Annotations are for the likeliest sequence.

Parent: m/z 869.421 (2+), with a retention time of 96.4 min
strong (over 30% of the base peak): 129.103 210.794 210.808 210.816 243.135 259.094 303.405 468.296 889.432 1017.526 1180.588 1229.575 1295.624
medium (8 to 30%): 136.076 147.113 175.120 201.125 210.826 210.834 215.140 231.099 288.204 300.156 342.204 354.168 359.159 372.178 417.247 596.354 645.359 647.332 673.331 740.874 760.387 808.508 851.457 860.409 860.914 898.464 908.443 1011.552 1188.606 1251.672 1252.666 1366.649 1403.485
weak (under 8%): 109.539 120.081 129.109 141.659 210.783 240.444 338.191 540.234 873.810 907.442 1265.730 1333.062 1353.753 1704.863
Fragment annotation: y1 +R = 175.120; y2 +L = 288.204; y3 +E = 417.247; y5 +VE = 645.359; y6 +D = 760.387; y7 +E = 889.432; y8 +K = 1017.526; y9 +Y = 1180.588; y10 +D = 1295.624; y11 +A = 1366.649; b2 +EE = 259.094; b3 +L = 372.178; b3-H2O = 354.168; b5-H2O = 540.234; a2 = 231.099; parent-H2O++ = 860.409; internal LAD = 300.156; Y immonium = 136.076; parent-H2O++ 13C = 860.914
Candidate sequences:
* EELADYKEDVEELR	0.99
PTMs: none | Molecular formula: C74H116N18O30 | Bonds covered: 11 of 13 | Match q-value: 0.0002 | Observed mass: 1736.827 Da

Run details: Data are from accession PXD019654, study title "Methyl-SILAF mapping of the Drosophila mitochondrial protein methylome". Material from Drosophila melanogaster was analysed. The peptides result from digestion with trypsin. Fragmentation technique: HCD.